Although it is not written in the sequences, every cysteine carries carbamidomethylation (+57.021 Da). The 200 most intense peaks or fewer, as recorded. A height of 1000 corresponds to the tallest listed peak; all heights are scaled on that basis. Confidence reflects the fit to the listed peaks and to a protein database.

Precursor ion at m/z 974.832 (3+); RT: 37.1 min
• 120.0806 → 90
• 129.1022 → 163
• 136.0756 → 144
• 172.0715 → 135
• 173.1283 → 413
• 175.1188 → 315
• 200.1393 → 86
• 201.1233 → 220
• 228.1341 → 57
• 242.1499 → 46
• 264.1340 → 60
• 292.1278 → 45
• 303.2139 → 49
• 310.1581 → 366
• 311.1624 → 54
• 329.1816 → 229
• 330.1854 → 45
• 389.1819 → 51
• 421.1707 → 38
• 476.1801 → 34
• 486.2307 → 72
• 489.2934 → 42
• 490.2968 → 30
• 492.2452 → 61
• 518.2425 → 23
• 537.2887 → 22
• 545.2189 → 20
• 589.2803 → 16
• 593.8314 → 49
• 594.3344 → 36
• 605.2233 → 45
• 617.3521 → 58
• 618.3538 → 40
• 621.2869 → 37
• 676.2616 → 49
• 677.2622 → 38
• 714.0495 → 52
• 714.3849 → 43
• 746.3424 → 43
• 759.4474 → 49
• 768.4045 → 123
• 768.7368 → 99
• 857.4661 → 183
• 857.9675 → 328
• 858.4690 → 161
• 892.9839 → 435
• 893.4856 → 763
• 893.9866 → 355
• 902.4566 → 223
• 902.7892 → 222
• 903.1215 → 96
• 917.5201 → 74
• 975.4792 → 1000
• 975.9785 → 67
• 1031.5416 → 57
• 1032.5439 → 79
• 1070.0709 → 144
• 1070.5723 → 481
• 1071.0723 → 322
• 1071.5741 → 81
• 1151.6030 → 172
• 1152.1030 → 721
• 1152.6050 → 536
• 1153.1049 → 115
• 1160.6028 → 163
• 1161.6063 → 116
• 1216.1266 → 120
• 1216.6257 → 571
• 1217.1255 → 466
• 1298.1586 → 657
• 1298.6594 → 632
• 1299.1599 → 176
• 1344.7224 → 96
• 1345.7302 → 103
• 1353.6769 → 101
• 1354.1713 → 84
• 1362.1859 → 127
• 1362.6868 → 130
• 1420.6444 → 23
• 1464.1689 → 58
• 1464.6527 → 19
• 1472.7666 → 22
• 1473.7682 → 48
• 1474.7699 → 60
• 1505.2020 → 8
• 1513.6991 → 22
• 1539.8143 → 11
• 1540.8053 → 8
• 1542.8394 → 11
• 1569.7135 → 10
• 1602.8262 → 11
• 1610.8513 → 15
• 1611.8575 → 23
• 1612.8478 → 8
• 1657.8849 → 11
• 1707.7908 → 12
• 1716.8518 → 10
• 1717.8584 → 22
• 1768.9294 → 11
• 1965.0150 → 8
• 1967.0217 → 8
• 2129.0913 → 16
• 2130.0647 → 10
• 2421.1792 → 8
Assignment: SLQYEYK(bio)ANSNLVLQADRSLIDR
ID confidence: highly likely
Could also be: none
Modifications: biotinylation on K7
Calculated mass: 2921.4705 Da
Protein: U5 small nuclear ribonucleoprotein 200 kDa helicase (SNRNP200, O75643)
Location: 8-30
Precursor neutral mass: 2921.474 Da
Stretches of unproven order: S1-L2, N9-V13, Q15-D17, R18-D22
Matched peaks: y1 (175.1188); y6 (759.4474); y9++ (537.2887); y10++ (593.8314); y15++ (857.4661); y16++ (892.9839); y17++ (1070.0709); y18++ (1151.6030); y19++ (1216.1266); b2 (201.1233); b3 (329.1816); b4 (492.2452); b5 (621.2869); a2 (173.1283); int QYE (421.1707); int YK(bio)A (589.2803); immonium Y (136.0756); b3 isotope (330.1854); y10++ isotope (594.3344); y15++ isotope (857.9675); y15++ 2nd isotope (858.4690); y16++ isotope (893.4856); y16++ 2nd isotope (893.9866)

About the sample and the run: This sample is of Homo sapiens origin. Protease for the digest: trypsin. Peptides were fragmented with HCD.